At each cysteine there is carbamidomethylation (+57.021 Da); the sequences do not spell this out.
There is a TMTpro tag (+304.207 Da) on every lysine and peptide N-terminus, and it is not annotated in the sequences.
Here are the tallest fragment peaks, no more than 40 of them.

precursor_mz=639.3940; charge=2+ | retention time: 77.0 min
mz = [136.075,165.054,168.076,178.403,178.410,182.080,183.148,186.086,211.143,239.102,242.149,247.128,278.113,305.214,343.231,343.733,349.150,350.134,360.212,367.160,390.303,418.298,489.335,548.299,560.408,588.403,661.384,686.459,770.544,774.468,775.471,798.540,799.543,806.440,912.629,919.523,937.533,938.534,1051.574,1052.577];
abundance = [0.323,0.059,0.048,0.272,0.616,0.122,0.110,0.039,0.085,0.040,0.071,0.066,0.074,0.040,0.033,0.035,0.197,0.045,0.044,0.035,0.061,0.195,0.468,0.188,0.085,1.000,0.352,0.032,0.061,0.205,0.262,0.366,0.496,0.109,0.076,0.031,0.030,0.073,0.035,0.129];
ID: IAVPLIQGY
Reliability: 0.99
Modified residues: only the fixed ones
Bonds covered: 7 of 8
Protein: Beta-galactosidase-1-like protein 2 (GLB1L2, Q8IW92)
Taxon: Homo sapiens
Cleavage: one end was not made by the enzyme
Stretches of unproven order: P4-L5
Marked peaks: 588.403: b3; 489.335: b2; 798.540: b5; 136.075: Imm-Y; 349.150: y3-H2O; 418.298: b1; 182.080: y1; 183.148: internal PL-CO; 560.408: a3; 211.143: internal PL; 242.149: internal IQ; 770.544: a5; 390.303: a1; 350.134: y3-NH3; 239.102: y2; 305.214: intact tag; 186.086: internal QG; 367.160: y3

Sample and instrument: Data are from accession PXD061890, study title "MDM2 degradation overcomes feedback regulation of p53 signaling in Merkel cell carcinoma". The material is from Homo sapiens. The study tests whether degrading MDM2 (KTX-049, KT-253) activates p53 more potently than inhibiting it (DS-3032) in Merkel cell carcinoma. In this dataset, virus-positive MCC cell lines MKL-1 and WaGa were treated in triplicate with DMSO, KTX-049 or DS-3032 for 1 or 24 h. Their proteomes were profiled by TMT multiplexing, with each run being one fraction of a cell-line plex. Enzymatic digestion was performed using trypsin. Instrument: Orbitrap Fusion Lumos; fragmentation: HCD.